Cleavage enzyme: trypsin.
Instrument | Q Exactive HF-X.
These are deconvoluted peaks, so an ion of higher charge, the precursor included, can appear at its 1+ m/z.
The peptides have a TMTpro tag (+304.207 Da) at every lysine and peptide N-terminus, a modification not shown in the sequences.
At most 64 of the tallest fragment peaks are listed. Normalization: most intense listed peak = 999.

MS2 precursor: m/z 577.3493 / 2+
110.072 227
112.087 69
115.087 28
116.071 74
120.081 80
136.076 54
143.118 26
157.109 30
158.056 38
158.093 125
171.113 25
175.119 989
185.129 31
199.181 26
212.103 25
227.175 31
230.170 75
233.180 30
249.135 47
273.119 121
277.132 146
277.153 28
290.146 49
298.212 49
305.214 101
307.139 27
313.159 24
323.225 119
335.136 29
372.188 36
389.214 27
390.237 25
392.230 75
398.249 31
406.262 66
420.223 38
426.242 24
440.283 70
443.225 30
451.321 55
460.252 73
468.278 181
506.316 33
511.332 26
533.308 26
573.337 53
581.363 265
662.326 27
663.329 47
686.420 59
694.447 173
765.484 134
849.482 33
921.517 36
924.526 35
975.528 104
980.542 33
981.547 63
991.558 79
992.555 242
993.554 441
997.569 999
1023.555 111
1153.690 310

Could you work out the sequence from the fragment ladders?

Neutral precursor mass: 1152.684 Da, from m/z 577.3493 at charge 2+.

Starting from water plus a proton (19.018), the y series reads from the C-terminus:
y1 175.119: +156.101 = R
y2 290.146: +115.027 = D
y3 389.214: +99.068 = V
y4 460.252: +71.038 = A
y5 573.337: +113.085 = L/I
y6 686.420: +113.083 = L/I
Taking the last y ion from MH+ leaves 467.27 = Y with the terminal +304.21

b series | from N-terminus | start H+ (1.007):
b1 468.278: +467.271 = Y with the terminal +304.21
b2 581.363: +113.085 = L/I
b3 694.447: +113.084 = L/I
b4 765.484: +71.037 = A
The whole peptide (MH+ - H2O) lies 370.20 above the last b ion, matching an open gap

The matched peptide is YLIAVDR, calculated mass 1152.683 Da. The mass differences alone cannot distinguish L from I.

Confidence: 99%
Annotated peaks: 175.119 -> y_1 +R, 290.146 -> y_2 +D, 389.214 -> y_3 +V, 460.252 -> y_4 +A, 573.337 -> y_5 +I, 686.420 -> y_6 +L, 468.278 -> b_1 +Y, 581.363 -> b_2 +L, 694.447 -> b_3 +I, 765.484 -> b_4 +A, 157.109 -> y_1-H2O, 158.093 -> y_1-NH3, 273.119 -> y_2-NH3, 372.188 -> y_3-NH3, 443.225 -> y_4-NH3, 440.283 -> a_1, 1153.690 -> p, 298.212 -> int LIA, 112.087 -> R-NH3 immonium, 136.076 -> Y immonium, 305.214 -> tag ion